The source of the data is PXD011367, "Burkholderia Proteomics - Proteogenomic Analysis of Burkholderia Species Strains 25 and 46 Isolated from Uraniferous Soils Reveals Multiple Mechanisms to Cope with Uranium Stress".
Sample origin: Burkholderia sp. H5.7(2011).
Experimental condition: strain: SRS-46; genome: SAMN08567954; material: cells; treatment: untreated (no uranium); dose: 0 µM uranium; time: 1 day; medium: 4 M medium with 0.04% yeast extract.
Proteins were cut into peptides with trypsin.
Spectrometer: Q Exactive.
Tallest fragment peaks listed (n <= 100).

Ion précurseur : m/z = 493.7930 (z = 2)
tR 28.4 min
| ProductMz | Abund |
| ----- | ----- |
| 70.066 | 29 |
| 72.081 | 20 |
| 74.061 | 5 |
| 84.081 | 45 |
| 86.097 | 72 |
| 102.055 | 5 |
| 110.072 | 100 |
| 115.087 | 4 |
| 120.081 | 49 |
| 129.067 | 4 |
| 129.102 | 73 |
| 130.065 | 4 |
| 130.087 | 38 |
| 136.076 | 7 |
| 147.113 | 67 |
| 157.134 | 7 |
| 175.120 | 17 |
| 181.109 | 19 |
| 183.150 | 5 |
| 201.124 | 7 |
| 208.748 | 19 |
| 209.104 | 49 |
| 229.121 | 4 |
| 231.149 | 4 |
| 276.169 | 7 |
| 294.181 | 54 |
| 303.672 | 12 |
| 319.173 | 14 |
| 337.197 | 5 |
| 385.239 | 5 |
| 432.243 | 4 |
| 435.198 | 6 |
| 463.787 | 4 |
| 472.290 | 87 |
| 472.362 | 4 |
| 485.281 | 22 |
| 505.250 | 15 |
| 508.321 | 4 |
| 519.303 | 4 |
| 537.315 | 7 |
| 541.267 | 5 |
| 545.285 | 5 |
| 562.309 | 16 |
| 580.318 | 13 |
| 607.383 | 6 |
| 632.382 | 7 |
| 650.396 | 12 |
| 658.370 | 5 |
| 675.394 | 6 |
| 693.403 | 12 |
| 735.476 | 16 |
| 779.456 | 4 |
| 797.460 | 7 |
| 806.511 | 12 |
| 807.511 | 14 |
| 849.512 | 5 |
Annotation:
* 147.113 = y1
* 294.181 = y2
* 508.321 = y4
* 607.383 = y5
* 849.512 = y7
* 209.104 = b2
* 580.318 = b5
* 693.403 = b6
* 129.102 = y1-18
* 130.087 = y1-17
* 276.169 = y2-18
* 562.309 = b5-18
* 675.394 = b6-18
* 181.109 = a2
* 485.281 = prec-17^2
* 201.124 = VT internal
* 72.081 = imm. V
* 74.061 = imm. T
* 84.081 = imm. K-17
* 86.097 = imm. L/I
* 110.072 = imm. H
* 120.081 = imm. F
Candidates: {"HAK(carb)VTIFK": "about even, 55%", "(carb)-HAKVTIFK": "less likely, 20%"}
Positional isomers that this scan does not fully resolve.
Neutral mass: 985.571 Da